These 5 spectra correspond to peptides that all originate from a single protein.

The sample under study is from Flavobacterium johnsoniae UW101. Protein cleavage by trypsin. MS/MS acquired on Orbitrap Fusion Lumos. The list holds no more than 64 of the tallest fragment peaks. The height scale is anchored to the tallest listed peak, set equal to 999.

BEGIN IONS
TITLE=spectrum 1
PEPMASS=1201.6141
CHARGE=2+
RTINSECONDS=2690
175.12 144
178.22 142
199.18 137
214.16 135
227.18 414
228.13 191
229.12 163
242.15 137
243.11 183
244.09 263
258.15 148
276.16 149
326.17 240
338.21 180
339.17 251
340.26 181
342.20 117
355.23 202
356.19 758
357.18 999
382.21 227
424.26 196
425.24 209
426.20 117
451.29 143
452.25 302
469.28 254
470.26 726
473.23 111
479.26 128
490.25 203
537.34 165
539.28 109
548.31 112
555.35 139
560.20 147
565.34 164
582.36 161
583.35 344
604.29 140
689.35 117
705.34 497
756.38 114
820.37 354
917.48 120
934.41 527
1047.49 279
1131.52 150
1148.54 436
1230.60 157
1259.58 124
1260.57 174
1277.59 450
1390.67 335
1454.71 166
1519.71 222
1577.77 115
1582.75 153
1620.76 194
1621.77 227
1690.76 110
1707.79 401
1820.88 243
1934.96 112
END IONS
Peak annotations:
199.18	internal-LL-28
214.16	internal-QL-28
227.18	internal-LL
228.13	b2
229.12	internal-VE
242.15	internal-QL
243.11	internal-NQ
258.15	y2-18
276.16	y2
339.17	b3-17
340.26	internal-LLL
355.23	internal-QLL
356.19	b3
452.25	b4-17
469.28	b4
473.23	y4-17
490.25	y4
565.34	b5-17
582.36	b5
604.29	y5
705.34	y6
820.37	y7
934.41	y8
1047.49	y9
1131.52	y10-17
1148.54	y10
1259.58	y11-18
1277.59	y11
1390.67	y12
1519.71	y13
1620.76	y14
1621.77	y14+i
1690.76	y15-17
1707.79	y15
1820.88	y16
Suggested sequence: LNQLLLSTEIETLNDTNDVEK (99%)

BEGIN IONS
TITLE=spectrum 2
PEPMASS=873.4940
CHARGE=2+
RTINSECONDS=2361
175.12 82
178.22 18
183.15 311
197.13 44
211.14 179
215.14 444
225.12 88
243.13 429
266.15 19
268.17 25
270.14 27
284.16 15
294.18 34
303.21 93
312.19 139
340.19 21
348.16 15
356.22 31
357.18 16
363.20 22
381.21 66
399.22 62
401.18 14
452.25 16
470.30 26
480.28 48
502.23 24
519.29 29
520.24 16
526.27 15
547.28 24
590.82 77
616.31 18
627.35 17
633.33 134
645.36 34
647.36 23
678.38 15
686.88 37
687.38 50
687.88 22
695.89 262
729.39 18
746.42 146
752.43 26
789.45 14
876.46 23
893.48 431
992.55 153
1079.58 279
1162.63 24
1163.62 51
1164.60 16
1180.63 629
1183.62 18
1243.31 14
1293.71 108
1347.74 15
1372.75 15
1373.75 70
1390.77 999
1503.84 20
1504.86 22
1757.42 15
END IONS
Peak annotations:
175.12	y1
183.15	internal-IP-28
211.14	internal-IP
215.14	a2
225.12	b2-18
243.13	b2
294.18	internal-PIT-18
303.21	y2
312.19	internal-PIT
356.22	b3
399.22	internal-PITS
519.29	y4
590.82	y10(2+)
616.31	y5-17
633.33	y5
645.36	internal-PITSVF
647.36	y11(2+)
686.88	y12-18(2+)
687.38	y12-18(2+)+i
695.89	y12(2+)
729.39	y6-17
746.42	y6
752.43	y13(2+)
876.46	y7-17
893.48	y7
992.55	y8
1079.58	y9
1162.63	y10-18
1163.62	y10-17
1180.63	y10
1293.71	y11
1372.75	y12-18
1373.75	y12-17
1390.77	y12
Suggested sequence: EIIPITSVFINSEKR (99%)

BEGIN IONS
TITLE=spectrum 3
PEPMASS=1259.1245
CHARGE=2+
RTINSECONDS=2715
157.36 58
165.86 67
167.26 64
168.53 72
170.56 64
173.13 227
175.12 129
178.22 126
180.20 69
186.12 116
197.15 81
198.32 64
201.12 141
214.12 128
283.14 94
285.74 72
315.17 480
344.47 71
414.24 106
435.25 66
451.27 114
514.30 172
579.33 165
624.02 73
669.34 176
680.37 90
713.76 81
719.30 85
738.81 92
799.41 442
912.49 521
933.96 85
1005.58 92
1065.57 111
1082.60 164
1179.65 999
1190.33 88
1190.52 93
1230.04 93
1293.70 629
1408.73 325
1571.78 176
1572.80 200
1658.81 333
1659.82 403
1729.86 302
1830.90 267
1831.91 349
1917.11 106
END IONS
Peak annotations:
173.13	a2
175.12	y1
186.12	internal-NV-28
201.12	b2
214.12	internal-NV
315.17	b3
414.24	b4
451.27	y3
579.33	y4
669.34	b6-18
799.41	y6
912.49	y7
1065.57	y9-17
1082.60	y9
1179.65	y10
1293.70	y11
1408.73	y12
1571.78	y13
1658.81	y14
1659.82	y14+i
1729.86	y15
1830.90	y16
1831.91	y16+i
Suggested sequence: SINVSWTASYDNPGIIGYQLYR (99%)

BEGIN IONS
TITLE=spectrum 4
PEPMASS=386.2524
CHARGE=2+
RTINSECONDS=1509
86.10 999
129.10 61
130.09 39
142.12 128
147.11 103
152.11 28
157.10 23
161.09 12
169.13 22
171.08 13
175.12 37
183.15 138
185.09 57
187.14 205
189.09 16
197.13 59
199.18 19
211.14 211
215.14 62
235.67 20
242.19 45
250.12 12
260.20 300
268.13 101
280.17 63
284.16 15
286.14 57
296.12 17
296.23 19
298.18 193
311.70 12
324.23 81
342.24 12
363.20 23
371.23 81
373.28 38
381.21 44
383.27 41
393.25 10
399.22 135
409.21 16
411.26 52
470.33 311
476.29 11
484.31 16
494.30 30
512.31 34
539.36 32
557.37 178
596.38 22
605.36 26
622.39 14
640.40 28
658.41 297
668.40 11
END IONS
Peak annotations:
86.10	imm L/I
129.10	y1-18
130.09	y1-17
147.11	y1
157.10	internal-SP-28
161.09	internal-TS-28
171.08	internal-TS-18
183.15	internal-PI-28
185.09	internal-SP
187.14	a2
189.09	internal-TS
197.13	b2-18
211.14	internal-PI
215.14	b2
235.67	y4(2+)
242.19	y2-18
260.20	y2
268.13	internal-TSP-18
280.17	internal-SPI-18
284.16	b3-18
286.14	internal-TSP
298.18	internal-SPI
324.23	internal-PII
371.23	a4
373.28	y3
381.21	b4-18
399.22	b4
411.26	internal-SPII
470.33	y4
484.31	a5
494.30	b5-18
512.31	b5
539.36	y5-18
557.37	y5
640.40	y6-18
658.41	y6
Suggested sequence: ITSPIIK (99%)

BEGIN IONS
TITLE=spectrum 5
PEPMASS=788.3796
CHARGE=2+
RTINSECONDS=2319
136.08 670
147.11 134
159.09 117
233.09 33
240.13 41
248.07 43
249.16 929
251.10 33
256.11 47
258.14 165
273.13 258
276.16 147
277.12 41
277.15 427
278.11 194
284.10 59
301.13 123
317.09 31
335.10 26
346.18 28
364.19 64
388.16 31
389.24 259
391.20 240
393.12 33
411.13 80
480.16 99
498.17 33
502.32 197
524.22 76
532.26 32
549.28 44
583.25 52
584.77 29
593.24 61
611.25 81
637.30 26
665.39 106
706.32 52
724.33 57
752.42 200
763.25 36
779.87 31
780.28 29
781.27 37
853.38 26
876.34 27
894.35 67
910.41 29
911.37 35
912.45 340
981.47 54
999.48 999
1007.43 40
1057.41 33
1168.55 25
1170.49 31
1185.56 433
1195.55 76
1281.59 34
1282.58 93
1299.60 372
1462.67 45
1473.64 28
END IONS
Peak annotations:
136.08	imm Y
147.11	y1
159.09	imm W
233.09	internal-SY-18
248.07	internal-SC[Carbamidomethyl]
249.16	a2
251.10	internal-SY
258.14	y2-18
273.13	internal-NW-28
276.16	y2
277.15	b2
278.11	internal-YN
301.13	internal-NW
317.09	internal-SC[Carbamidomethyl]S-18
335.10	internal-SC[Carbamidomethyl]S
346.18	internal-SYL-18
364.19	internal-SYL
388.16	internal-NWS
389.24	y3
391.20	b3
393.12	internal-C[Carbamidomethyl]SY-18
411.13	internal-C[Carbamidomethyl]SY
498.17	internal-SC[Carbamidomethyl]SY
502.32	y4
524.22	internal-C[Carbamidomethyl]SYL
584.77	y9-17(2+)
665.39	y5
752.42	y6
779.87	parent-17(2+)
894.35	b7-17
911.37	b7
912.45	y7
981.47	y8-18
999.48	y8
1057.41	b8-17
1170.49	b9-17
1185.56	y9
1281.59	y10-18
1299.60	y10
1462.67	y11
Suggested sequence: LYNWSC[Carbamidomethyl]SYLLEK (99%)

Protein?
Fibronectin, type III domain protein (Fjoh_2054, A5FI78).

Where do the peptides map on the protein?
SINVSWTASYDNPGIIGYQLYR (137-158), LNQLLLSTEIETLNDTNDVEK (244-264), LYNWSCSYLLEK (265-276), ITSPIIK (278-284), EIIPITSVFINSEKR (337-351).

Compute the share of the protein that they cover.
Covered residues: 77/379 (20%).